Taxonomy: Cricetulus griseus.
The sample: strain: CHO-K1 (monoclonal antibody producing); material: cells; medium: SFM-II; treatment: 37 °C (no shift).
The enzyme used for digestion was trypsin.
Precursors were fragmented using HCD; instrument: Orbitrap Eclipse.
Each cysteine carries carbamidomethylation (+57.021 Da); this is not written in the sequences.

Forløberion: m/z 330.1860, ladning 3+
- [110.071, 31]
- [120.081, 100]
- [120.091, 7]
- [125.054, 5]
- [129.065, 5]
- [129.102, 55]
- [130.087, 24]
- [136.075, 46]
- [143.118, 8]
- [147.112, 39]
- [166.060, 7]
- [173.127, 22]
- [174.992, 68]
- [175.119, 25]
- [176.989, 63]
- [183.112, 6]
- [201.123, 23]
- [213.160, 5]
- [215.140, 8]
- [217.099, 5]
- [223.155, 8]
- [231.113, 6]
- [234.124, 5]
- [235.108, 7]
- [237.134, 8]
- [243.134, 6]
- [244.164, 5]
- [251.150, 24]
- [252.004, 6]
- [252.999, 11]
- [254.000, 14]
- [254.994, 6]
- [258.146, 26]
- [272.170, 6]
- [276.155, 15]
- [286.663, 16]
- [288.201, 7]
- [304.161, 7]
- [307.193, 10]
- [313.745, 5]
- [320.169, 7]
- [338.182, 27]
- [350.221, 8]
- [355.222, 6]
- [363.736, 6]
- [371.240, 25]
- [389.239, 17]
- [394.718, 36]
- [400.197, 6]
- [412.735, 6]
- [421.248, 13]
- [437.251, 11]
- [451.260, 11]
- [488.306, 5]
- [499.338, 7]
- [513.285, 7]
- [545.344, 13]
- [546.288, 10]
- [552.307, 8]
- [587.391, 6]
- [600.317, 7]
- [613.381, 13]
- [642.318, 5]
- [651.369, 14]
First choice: SLHVYLEK - 99%
Calculated monoisotopic mass: 987.5389 Da; Share of listed intensity explained: 43%; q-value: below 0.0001; Neutral mass: 987.536 Da
Peak identities: 147.11 = y1 +K, 276.16 = y2 +E, 389.24 = y3 +L, 552.31 = y4 +Y, 651.37 = y5 +V, 394.72 = y6(2+) +H, 451.26 = y7(2+) +L, 201.12 = b2 +SL, 338.18 = b3 +H, 437.25 = b4 +V, 600.32 = b5 +Y, 129.10 = y1-H2O, 130.09 = y1-NH3, 258.15 = y2-H2O, 183.11 = b2-H2O, 320.17 = b3-H2O, 173.13 = a2, 350.22 = internal LHV, 400.20 = internal HVY, 513.29 = internal LHVY, 110.07 = imm H, 136.08 = imm Y